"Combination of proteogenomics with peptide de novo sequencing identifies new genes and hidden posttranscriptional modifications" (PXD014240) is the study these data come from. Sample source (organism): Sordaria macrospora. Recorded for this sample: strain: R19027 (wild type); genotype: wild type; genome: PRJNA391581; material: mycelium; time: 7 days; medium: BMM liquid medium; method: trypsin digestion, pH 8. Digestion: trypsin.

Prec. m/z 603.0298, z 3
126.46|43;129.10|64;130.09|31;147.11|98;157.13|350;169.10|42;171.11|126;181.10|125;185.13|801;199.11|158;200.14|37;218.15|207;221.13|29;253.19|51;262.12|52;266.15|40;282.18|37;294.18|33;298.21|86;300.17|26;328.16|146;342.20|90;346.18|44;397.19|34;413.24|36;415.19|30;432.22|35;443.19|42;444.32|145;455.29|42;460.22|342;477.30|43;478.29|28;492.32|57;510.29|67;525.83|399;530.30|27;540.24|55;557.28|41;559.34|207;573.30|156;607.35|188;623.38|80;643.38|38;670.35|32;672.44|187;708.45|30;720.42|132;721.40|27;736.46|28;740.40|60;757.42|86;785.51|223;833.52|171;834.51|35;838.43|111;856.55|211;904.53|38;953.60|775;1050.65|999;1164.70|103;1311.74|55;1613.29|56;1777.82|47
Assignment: IALPTFNPPALIDLIAK
P(correct): 99%
Other possibilities: none
Modifications: none | Molecular formula: C87H143N19O22 | Monoisotopic mass: 1806.0655 Da | Precursor error: +1.1 ppm | Share of listed intensity explained: 83% | Backbone bonds with an ion: 12 of 16 | Source protein: Branched-chain-amino-acid aminotransferase (SMACR_03391, A0A8S8ZV85) | Order not shown by the fragments: I1-A2, P4-F6
Peaks accounted for: y1+ = 147.11, y2+ = 218.15, y4+ = 444.32, y5+ = 559.34, y6+ = 672.44, y7+ = 785.51, y8+ = 856.55, y9+ = 953.60, y9++ = 477.30, y10+ = 1050.65, y10++ = 525.83, y11+ = 1164.70, b2+ = 185.13, b3+ = 298.21, b6+ = 643.38, b7+ = 757.42, y1-H2O+ = 129.10, y1-NH3+ = 130.09, y2-H2O+ = 200.14, b7-NH3+ = 740.40, a2+ = 157.13, internal PA = 169.10, internal PT-CO = 171.11, internal PT-H2O = 181.10, internal PT = 199.11, internal FN = 262.12, internal PPA = 266.15, internal ALP = 282.18, internal PTF-H2O = 328.16, internal LID = 342.20, internal PTF = 346.18, internal ALID = 413.24, internal LIDL = 455.29, internal PTFN = 460.22, internal PPALI = 492.32, internal PALID = 510.29, internal PPALID = 607.35, internal PALIDL = 623.38